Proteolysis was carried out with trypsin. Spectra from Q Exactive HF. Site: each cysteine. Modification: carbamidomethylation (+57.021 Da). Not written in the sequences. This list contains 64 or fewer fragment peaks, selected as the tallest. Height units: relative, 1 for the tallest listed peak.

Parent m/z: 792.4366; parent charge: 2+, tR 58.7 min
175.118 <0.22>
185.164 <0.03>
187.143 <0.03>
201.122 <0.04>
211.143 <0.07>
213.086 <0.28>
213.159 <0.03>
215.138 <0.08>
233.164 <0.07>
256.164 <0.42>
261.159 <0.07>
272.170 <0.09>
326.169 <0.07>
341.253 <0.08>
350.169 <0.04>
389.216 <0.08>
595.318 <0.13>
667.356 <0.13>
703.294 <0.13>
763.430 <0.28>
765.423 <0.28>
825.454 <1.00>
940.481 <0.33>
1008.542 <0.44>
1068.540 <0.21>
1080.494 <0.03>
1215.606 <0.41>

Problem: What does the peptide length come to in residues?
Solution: Residues: 15.

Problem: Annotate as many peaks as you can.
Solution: y1 175.118; y2 272.170; y8 825.454; y9 940.481; y10 1068.540; y11 1215.606; b3 256.164; int VI-CO 185.164; int SL 201.122; int DP 213.086; int VI 213.159; int IF-CO 233.164; int IF 261.159; int IFQ 389.216

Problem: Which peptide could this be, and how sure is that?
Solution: VGVIFQDPAASLNPR
Chance of being right: 0.90
Other possibilities: none

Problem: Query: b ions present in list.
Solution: b3.

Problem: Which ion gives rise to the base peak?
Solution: The ion at m/z 825.454 is y8, corresponding to the last 8 residues (PAASLNPR), charge 1+.